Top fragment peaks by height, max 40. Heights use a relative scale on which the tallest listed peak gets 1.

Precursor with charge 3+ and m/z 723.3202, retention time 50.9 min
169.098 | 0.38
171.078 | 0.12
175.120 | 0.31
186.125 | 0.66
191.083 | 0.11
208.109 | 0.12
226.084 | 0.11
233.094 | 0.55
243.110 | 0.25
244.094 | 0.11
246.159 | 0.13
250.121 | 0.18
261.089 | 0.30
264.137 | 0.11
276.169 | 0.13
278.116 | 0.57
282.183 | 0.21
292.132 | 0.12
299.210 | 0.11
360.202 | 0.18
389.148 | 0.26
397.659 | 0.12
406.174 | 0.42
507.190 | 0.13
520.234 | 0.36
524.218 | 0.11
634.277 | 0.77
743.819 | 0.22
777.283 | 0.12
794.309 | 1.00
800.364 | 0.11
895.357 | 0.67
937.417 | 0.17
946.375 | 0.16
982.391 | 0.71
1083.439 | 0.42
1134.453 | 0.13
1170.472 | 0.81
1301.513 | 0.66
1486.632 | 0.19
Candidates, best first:
#1 YNQYLK[Carbamidomethyl]MSTSTC[Carbamidomethyl]NC[Carbamidomethyl]NAR, 0.90
Formula: C87H138N28O31S3 | Theoretical neutral mass: 2166.9245 Da | Precursor mass error: +6.6 ppm | Share of listed intensity explained: 75% | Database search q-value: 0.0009 | Neutral mass: 2166.939 Da
Fragment assignments: 175.120 -> y1, 243.110 -> internal NQ, 246.159 -> y2, 250.121 -> a2, 261.089 -> b2-NH3, 264.137 -> internal QY-CO, 278.116 -> b2, 292.132 -> internal QY, 299.210 -> internal LK[Carbamidomethyl], 360.202 -> y3, 389.148 -> b3-NH3, 397.659 -> y6 2+, 406.174 -> b3, 520.234 -> y4, 634.277 -> y5, 743.819 -> y12 2+, 777.283 -> y6-NH3, 794.309 -> y6, 800.364 -> y13 2+, 895.357 -> y7, 937.417 -> y15-NH3 2+, 982.391 -> y8, 1083.439 -> y9, 1170.472 -> y10, 1301.513 -> y11, 1486.632 -> y12

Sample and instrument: Organism: Bombyx mori. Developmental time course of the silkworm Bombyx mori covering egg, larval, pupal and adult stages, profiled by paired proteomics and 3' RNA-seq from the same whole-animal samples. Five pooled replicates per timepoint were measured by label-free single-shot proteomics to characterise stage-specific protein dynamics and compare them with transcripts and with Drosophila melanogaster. Digestion was done with trypsin. Fragmentation: HCD; instrument: Orbitrap Exploris 480.